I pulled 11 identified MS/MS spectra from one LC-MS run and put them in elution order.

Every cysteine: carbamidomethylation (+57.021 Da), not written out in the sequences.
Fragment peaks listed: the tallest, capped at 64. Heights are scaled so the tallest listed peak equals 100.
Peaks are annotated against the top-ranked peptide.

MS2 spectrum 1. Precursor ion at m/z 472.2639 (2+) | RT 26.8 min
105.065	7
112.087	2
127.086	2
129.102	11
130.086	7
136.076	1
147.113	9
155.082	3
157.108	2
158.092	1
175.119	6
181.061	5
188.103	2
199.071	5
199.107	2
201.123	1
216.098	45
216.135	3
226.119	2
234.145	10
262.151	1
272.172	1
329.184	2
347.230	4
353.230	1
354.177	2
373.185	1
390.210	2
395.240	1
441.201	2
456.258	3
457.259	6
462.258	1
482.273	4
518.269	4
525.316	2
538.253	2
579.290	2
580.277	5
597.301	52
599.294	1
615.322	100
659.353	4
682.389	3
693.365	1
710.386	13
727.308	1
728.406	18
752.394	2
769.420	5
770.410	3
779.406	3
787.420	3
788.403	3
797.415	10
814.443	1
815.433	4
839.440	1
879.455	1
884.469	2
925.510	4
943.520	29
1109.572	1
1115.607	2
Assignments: [(597.301, "b5"), (943.520, "parent"), (710.386, "b6"), (129.102, "y1-H2O"), (797.415, "b7"), (234.145, "y2"), (147.113, "y1"), (130.086, "y1-NH3"), (580.277, "b5-NH3"), (769.420, "y7-H2O"), (347.230, "y3"), (482.273, "b4"), (779.406, "b7-H2O"), (216.135, "y2-H2O"), (682.389, "a6"), (787.420, "y7"), (390.210, "b7-H2O++"), (579.290, "b5-H2O"), (441.201, "int PVED"), (112.087, "R-NH3 immonium"), (353.230, "b3"), (693.365, "b6-NH3"), (462.258, "y4")]
Candidate sequences:
- RPVEDLSK (99%)
Calculated mass: 942.5134 Da
Bond coverage: 6 of 7

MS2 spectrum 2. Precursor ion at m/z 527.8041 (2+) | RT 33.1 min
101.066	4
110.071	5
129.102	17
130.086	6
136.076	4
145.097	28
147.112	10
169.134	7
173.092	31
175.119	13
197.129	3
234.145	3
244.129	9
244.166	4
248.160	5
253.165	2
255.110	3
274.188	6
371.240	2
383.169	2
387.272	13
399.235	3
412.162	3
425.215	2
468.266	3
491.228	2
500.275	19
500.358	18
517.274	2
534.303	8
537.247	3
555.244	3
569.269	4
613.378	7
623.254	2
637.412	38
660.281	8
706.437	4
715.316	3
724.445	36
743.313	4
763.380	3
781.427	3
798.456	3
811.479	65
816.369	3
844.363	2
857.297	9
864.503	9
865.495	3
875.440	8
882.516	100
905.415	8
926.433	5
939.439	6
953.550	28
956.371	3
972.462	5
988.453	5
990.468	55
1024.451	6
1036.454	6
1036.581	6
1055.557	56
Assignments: [(882.516, "y8"), (811.479, "y7"), (637.412, "y5"), (724.445, "y6"), (173.092, "b2"), (953.550, "y9"), (145.097, "a2"), (500.358, "y4"), (387.272, "y3"), (175.119, "y1"), (244.129, "b3"), (864.503, "y8-H2O"), (274.188, "y2"), (110.071, "H immonium"), (706.437, "y6-H2O"), (781.427, "b8"), (865.495, "y8-NH3"), (537.247, "b6-H2O"), (425.215, "int SSHI"), (383.169, "int ASSH")]
Candidate sequences:
- TAASSHIIVR (99%)
Calculated mass: 1053.5931 Da
Bond coverage: 9 of 9

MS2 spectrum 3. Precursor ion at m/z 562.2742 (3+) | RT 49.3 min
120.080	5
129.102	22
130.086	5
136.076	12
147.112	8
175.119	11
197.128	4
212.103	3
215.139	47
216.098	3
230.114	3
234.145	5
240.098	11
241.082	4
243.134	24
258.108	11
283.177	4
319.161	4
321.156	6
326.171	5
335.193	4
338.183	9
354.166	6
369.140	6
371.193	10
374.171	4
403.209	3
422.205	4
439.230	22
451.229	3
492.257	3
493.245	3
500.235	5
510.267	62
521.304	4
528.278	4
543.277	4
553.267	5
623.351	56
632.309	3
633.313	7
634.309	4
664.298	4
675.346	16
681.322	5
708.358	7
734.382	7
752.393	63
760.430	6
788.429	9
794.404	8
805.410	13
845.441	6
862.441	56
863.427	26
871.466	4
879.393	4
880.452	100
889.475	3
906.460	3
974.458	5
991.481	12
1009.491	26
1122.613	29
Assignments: [(129.102, "y1-H2O"), (805.410, "y7"), (136.076, "Y immonium"), (147.112, "y1"), (708.358, "y6"), (130.086, "y1-NH3"), (120.080, "F immonium"), (319.161, "y3"), (543.277, "y5-H2O"), (632.309, "b5-H2O"), (906.460, "y8"), (403.209, "y7++")]
Candidate sequences:
- YKDDKETPFEIGDK (90%)
Calculated mass: 1683.7992 Da
Bond coverage: 5 of 13
Probably co-isolated: LEQEIATYR, 2+, precursor 561.79. Ions: y1 175.119, b2 243.134, y2 338.183, b3 371.193, y3 439.230, b4 500.235, y4 510.267, y5 623.351, y6 752.393, y7 880.452, y8 1009.491

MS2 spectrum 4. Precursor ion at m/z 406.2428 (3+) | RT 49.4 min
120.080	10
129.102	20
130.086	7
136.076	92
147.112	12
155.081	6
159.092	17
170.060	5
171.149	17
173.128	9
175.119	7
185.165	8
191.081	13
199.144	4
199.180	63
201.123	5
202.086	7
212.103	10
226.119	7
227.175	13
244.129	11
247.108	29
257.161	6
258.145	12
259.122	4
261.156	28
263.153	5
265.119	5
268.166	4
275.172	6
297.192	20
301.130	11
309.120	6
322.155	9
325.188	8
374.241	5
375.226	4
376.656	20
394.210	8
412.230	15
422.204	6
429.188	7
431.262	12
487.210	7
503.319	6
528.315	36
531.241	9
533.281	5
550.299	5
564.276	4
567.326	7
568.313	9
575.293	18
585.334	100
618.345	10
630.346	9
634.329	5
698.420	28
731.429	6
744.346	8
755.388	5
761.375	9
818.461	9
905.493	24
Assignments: [(905.493, "y8"), (129.102, "y1-H2O"), (171.149, "a2"), (147.112, "y1"), (258.145, "y2-H2O"), (618.345, "y5"), (818.461, "y7"), (130.086, "y1-NH3"), (503.319, "y4"), (731.429, "y6"), (199.144, "b2"), (375.226, "y3")]
Candidate sequences:
- VVLSSIDKVEK (90%)
Calculated mass: 1215.7075 Da
Bond coverage: 8 of 10
Probably co-isolated: LLGPGLNK, 2+, precursor 406.25. Ions: b2 227.175, y2 261.156, y3 374.241, y4 431.262, y5 528.315, y6 585.334, y7 698.420

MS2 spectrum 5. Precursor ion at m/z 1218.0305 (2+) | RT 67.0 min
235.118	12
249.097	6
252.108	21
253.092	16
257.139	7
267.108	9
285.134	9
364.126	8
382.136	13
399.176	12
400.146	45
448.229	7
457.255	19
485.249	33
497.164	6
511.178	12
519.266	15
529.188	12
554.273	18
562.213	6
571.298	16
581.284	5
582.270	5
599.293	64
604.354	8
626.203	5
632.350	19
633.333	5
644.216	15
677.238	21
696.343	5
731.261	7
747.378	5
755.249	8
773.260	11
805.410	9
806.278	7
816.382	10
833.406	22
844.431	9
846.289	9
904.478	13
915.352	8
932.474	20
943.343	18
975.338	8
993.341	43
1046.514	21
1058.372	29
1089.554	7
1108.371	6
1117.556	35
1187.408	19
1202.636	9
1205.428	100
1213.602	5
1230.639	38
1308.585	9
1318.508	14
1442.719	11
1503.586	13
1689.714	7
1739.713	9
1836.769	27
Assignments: [(1205.428, "y10"), (599.293, "b5"), (400.146, "y3"), (993.341, "y8"), (1230.639, "b11"), (1117.556, "b10"), (485.249, "b4"), (1836.769, "y16"), (833.406, "b7"), (677.238, "int PDGYED"), (1046.514, "b9"), (252.108, "int HN"), (932.474, "b8"), (1187.408, "y10-H2O"), (457.255, "a4"), (632.350, "int PHVNAL"), (571.298, "a5"), (253.092, "int HD"), (519.266, "int PHVNA"), (644.216, "y5"), (1318.508, "y11"), (382.136, "y3-H2O"), (1503.586, "y13"), (904.478, "a8"), (511.178, "y4-H2O"), (235.118, "int PH"), (399.176, "int FHN"), (529.188, "y4"), (1442.719, "b13"), (773.260, "y6"), (816.382, "b7-NH3"), (1202.636, "a11"), (805.410, "a7"), (1739.713, "y15"), (285.134, "int FH"), (267.108, "int EH"), (975.338, "y8-H2O"), (755.249, "y6-H2O"), (448.229, "int NPHV"), (1089.554, "a10"), (257.139, "int FH-CO"), (562.213, "int PDGYE"), (249.097, "int EH-H2O"), (497.164, "int DEHD"), (1108.371, "y9"), (582.270, "b5-NH3"), (1213.602, "b11-NH3"), (696.343, "b6"), (626.203, "y5-H2O"), (581.284, "b5-H2O")]
Candidate sequences:
- SLFHNPHVNALPDGYEDEHDE (99%)
Calculated mass: 2434.0462 Da
Bond coverage: 14 of 20

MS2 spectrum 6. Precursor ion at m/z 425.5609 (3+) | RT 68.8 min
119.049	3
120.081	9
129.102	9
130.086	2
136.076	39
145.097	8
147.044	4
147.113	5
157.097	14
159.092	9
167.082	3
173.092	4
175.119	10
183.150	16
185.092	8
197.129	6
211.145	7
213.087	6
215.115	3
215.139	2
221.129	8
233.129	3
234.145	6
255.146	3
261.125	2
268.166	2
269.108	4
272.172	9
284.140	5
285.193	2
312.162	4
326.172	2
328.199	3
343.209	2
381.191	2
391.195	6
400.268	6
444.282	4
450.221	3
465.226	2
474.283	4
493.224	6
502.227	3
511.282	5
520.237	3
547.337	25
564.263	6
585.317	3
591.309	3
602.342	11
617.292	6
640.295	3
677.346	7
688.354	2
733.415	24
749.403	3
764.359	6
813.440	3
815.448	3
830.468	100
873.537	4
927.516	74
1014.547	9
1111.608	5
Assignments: [(830.468, "y6"), (927.516, "y7"), (136.076, "Y immonium"), (547.337, "y4"), (733.415, "y5"), (157.097, "int PS-CO"), (175.119, "y1"), (120.081, "F immonium"), (1014.547, "y8"), (159.092, "W immonium"), (272.172, "y2"), (185.092, "int PS"), (400.268, "y3"), (284.140, "int PW"), (1111.608, "y9"), (255.146, "y2-NH3"), (813.440, "y6-NH3"), (233.129, "a2"), (167.082, "int PS-H2O"), (381.191, "int PPW"), (261.125, "b2")]
Candidate sequences:
- YPSPPWFKPR (99%)
Calculated mass: 1273.6608 Da
Bond coverage: 9 of 9

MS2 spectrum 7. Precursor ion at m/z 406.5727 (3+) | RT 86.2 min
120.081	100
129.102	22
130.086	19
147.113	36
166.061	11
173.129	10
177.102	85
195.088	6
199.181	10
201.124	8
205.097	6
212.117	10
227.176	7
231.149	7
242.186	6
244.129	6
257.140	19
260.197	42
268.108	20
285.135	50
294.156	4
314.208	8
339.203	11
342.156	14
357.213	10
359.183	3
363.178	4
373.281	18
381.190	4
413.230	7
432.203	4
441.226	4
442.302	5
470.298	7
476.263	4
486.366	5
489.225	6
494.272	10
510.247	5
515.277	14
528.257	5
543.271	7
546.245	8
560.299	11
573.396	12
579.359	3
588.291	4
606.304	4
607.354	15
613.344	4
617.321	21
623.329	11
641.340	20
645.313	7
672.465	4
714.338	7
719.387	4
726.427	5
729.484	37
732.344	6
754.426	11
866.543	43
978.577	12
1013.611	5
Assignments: [(120.081, "F immonium"), (177.102, "a2"), (285.135, "int FH"), (866.543, "y8"), (260.197, "y2"), (729.484, "y7"), (147.113, "y1"), (129.102, "y1-H2O"), (617.321, "a6"), (130.086, "y1-NH3"), (257.140, "int FH-CO"), (373.281, "y3"), (342.156, "int FHG"), (573.396, "y5"), (199.181, "int LI-CO"), (173.129, "int SL-CO"), (357.213, "int GVSL"), (201.124, "int SL"), (314.208, "int SLI"), (546.245, "b5"), (714.338, "b7-H2O"), (227.176, "int LI"), (645.313, "b6"), (244.129, "int GVS"), (489.225, "b4"), (205.097, "b2"), (242.186, "y2-H2O"), (732.344, "b7"), (195.088, "int HG"), (486.366, "y4"), (1013.611, "y9"), (294.156, "int HGV"), (441.226, "int FHGV"), (432.203, "int FFH"), (381.190, "int HGVS"), (672.465, "y6")]
Candidate sequences:
- GFFHGVSLILK (99%)
Calculated mass: 1216.6968 Da
Bond coverage: 9 of 10

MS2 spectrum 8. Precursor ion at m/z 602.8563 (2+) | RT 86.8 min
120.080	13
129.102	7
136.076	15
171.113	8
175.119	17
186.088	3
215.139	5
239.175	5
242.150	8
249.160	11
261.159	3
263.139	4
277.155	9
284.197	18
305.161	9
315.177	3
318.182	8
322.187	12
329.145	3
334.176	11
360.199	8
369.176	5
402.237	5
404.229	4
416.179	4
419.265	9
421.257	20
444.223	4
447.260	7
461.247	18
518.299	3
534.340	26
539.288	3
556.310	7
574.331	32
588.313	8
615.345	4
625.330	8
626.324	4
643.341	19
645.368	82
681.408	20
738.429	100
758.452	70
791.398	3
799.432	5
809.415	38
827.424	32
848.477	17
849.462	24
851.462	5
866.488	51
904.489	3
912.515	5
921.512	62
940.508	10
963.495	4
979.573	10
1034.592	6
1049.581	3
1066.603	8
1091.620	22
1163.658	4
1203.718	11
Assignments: [(645.368, "y6"), (758.452, "y7"), (921.512, "y8"), (574.331, "y5"), (1091.620, "y10"), (461.247, "y4"), (284.197, "b3"), (175.119, "y1"), (136.076, "Y immonium"), (334.176, "int GLY"), (419.265, "a4"), (171.113, "b2"), (360.199, "y3"), (447.260, "b4"), (1034.592, "y9"), (444.223, "y4-NH3"), (904.489, "y8-NH3")]
Candidate sequences:
- LGLYLALTGQR (99%)
Calculated mass: 1203.6976 Da
Bond coverage: 9 of 10
Probably co-isolated: KVAEQSPSLQGFLVFR, 3+, precursor 602.67. Ions: y2 322.187, y3 421.257, y4 534.340, b5 556.310, b6 643.341, y5 681.408, y6 738.429, b8 827.424, y7 866.488, b9 940.508, y8 979.573, y9 1066.603, y10 1163.658

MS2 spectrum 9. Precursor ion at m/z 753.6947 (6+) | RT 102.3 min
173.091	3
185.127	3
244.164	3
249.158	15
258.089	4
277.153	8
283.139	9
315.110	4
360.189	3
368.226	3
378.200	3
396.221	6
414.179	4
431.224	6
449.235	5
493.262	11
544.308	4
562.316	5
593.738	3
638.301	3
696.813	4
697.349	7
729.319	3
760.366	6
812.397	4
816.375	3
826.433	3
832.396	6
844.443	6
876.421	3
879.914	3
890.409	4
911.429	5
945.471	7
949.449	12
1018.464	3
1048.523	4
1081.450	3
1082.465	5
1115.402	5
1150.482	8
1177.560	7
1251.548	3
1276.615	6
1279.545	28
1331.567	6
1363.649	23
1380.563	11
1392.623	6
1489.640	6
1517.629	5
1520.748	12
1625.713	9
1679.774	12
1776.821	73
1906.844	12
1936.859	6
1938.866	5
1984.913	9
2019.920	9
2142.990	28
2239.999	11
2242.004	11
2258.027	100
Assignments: [(1776.821, "y15"), (1363.649, "y11"), (249.158, "a2"), (1679.774, "y14"), (949.449, "y7"), (283.139, "int PAN"), (277.153, "b2"), (1177.560, "y9"), (844.443, "b8"), (760.366, "y13++"), (1936.859, "y16"), (1276.615, "y10"), (431.224, "b4-H2O"), (396.221, "int LPAN"), (562.316, "b5"), (449.235, "b4"), (544.308, "b5-H2O"), (1048.523, "y8"), (812.397, "y6"), (315.110, "int PCG"), (378.200, "b3"), (826.433, "b8-H2O"), (360.189, "b3-H2O"), (879.914, "y15-H2O++")]
Candidate sequences:
- YLTALPANIMTPTIFGHHCAEELCPCGVSVEVHDHNWIK (90%)
Calculated mass: 4516.1225 Da
Bond coverage: 15 of 38

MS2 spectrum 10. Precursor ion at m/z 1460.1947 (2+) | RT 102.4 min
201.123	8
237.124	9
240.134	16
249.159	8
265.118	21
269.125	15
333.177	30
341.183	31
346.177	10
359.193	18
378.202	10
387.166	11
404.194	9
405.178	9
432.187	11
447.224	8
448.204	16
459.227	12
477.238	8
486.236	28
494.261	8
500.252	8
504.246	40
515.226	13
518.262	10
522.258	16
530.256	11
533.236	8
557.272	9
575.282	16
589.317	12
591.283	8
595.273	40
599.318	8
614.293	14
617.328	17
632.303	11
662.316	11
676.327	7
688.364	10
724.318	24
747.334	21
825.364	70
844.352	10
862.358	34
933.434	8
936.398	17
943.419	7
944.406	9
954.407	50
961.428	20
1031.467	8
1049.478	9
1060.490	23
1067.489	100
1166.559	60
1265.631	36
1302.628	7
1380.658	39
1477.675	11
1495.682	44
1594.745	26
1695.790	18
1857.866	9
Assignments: [(1067.489, "y9"), (825.364, "y7"), (1166.559, "y10"), (954.407, "y8"), (1495.682, "y13"), (504.246, "b5-H2O"), (595.273, "y5"), (1380.658, "y12"), (1265.631, "y11"), (341.183, "b4-H2O"), (333.177, "y3"), (1594.745, "y14"), (724.318, "y6"), (265.118, "int TY"), (359.193, "b4"), (1695.790, "y15"), (617.328, "b6-H2O"), (936.398, "y8-H2O"), (522.258, "b5"), (240.134, "b3-H2O"), (448.204, "y4"), (269.125, "int PGN"), (1477.675, "y13-H2O"), (432.187, "int PGNY"), (632.303, "int PGNYTV"), (688.364, "b7-H2O"), (378.202, "int TYI"), (1049.478, "y9-H2O"), (237.124, "int TY-CO"), (201.123, "int TV"), (533.236, "int PGNYT"), (494.261, "a5")]
Candidate sequences:
- GTVTYIASPGNYTVDDVVLETEFDGEK (99%)
Calculated mass: 2918.3709 Da
Bond coverage: 15 of 26

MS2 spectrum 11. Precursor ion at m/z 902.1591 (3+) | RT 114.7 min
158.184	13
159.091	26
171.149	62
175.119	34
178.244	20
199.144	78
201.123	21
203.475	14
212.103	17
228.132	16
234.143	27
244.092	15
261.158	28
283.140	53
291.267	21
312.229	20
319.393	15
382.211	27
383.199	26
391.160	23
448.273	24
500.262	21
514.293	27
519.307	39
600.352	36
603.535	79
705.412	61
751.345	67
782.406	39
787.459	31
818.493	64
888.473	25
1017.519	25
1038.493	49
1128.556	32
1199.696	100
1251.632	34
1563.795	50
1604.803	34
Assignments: [(1199.696, "y12"), (199.144, "b2"), (818.493, "y8"), (171.149, "a2"), (705.412, "y7"), (283.140, "int PGQ"), (519.307, "y5"), (600.352, "y12++"), (514.293, "b5"), (234.143, "y2"), (448.273, "y4"), (312.229, "b3")]
Candidate sequences:
- VVLSDVLSYAACLNPGQVISVATLSK (90%)
Calculated mass: 2703.4517 Da
Bond coverage: 9 of 25

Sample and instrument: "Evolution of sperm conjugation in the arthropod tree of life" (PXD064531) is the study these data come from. The sample: organism: Cuerna striata; material: spermatostyles (pooled from several males); extract: SDS-PAGE gel slice, in-gel tryptic digest; fraction: gel slice 3. Proteins were proteolysed with trypsin. Instrument used: Orbitrap Fusion Lumos.